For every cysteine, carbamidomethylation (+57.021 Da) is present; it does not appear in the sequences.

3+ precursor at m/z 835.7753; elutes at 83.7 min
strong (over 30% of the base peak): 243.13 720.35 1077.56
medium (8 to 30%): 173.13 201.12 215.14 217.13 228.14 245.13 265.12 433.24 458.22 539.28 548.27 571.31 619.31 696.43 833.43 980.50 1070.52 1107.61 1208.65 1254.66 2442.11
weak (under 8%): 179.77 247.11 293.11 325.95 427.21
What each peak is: y5 (433.24), y6 +D (548.27), y7 +A (619.31), y8 +T (720.35), y9 +I (833.43), y10 +F (980.50), y11 +P (1077.56), y11(2+) (539.28), b2 +IE (243.13), y2-NH3 (201.12), b10-H2O (1070.52), a2 (215.14), int PF-CO (217.13), int IN (228.14), int PF (245.13)
ID: IELSSSLQTEINLPFITADASGAK
Posterior probability: 0.90
Theoretical neutral mass: 2504.3010 Da; Cleavages seen: 8 of 23; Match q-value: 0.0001; Organism: Aspergillus brasiliensis

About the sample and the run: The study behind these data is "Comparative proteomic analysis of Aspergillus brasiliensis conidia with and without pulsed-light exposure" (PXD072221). organism=Aspergillus brasiliensis CBS 101740. Recorded for this sample: strain: CBS 101740; material: conidia; treatment: pulsed light; dose: 1.24 J/cm2. Cleaved with trypsin. Measurements were performed with Q Exactive HF as the instrument.